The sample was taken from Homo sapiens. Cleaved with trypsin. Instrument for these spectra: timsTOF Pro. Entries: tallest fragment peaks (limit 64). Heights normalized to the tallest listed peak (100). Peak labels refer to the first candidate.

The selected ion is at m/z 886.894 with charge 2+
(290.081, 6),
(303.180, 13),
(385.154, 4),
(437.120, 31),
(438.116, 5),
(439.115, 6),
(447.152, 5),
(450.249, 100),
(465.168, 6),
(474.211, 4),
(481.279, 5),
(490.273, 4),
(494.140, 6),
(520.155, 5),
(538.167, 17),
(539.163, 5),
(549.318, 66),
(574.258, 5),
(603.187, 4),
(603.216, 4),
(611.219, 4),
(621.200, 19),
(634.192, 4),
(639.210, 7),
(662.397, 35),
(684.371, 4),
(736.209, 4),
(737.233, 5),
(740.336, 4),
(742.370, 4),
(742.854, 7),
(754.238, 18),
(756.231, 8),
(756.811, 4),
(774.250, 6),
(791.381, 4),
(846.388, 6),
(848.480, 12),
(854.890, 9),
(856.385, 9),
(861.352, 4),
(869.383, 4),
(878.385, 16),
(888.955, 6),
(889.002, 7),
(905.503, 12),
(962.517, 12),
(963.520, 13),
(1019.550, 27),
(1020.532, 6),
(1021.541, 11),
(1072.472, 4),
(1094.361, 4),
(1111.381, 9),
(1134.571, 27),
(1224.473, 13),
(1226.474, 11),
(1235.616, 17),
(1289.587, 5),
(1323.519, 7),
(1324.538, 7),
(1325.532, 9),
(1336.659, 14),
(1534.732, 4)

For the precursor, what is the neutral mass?
Mass (neutral) 1771.773 Da, computed as (m/z − 1.00728) × 2.

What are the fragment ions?
y2	303.18
y3	450.25
y4	549.32
y5	662.40
y6	848.48
y7	905.50
y8	962.52
y9	1019.55
y10	1134.57
y11	1235.62
y12	1336.66
b2	290.08
b3	437.12
b4	538.17
b5	639.21
b6	754.24
b10	1111.38
b11	1224.47
b12	1323.52
y14-CH4SO	1534.73
b4-H2O	520.16
b5-H2O	621.20
a5	611.22
precursor-CH4SO 2+	854.89
precursor-NH3 2+	878.39
DM(ox)TT internal	465.17
y8 isotope	963.52

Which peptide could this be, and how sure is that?
C(pam)DM(ox)TTDGGGWIVFQR (prob. 99%)